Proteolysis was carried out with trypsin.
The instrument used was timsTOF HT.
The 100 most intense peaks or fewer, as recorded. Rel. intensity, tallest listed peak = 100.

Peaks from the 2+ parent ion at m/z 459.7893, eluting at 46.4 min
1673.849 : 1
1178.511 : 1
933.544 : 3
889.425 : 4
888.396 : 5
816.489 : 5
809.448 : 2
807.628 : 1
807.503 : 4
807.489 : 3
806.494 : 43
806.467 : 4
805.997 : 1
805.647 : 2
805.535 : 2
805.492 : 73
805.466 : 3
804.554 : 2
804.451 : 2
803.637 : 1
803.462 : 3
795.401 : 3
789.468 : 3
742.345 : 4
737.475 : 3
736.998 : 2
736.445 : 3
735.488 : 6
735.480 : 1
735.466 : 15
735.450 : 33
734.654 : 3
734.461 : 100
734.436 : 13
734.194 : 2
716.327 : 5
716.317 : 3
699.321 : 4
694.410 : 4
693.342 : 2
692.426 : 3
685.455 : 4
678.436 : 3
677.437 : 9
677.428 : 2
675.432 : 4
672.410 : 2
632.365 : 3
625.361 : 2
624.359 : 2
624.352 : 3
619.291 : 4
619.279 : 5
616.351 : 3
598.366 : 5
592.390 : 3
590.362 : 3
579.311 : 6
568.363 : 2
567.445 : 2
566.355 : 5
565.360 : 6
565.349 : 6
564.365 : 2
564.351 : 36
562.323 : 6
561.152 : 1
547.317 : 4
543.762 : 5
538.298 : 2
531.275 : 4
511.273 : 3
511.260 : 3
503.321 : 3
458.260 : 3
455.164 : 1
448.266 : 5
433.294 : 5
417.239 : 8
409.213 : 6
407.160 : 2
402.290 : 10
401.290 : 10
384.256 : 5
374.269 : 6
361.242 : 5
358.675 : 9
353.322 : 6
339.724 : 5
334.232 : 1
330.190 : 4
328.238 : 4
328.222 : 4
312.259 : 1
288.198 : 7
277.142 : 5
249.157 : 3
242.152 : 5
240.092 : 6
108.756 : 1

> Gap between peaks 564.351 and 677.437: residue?
The spacing of 113.086 matches leucine or isoleucine (L/I), whose residue mass is 113.084.

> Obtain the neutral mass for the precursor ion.
917.564 Da, calculated as (m/z − 1.00728) × 2.

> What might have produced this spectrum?
LAGLYIIR
P(correct): 99%

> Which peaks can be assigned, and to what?
734.461 is y6, 805.492 is y7, 564.351 is y4, 735.466 is y6 13C, 401.290 is y3, 677.437 is y5, 288.198 is y2, 565.349 is y4 13C, 384.256 is y3-NH3, 242.152 is b3, 547.317 is y4-NH3, 503.321 is internal LYII, 678.436 is y5 13C

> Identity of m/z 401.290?
That's y3 at m/z 401.290, in other words the last 3 residues (IIR), charge 1+.

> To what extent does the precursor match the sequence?
Error in ppm: -6.3 (calculated m/z 459.7922).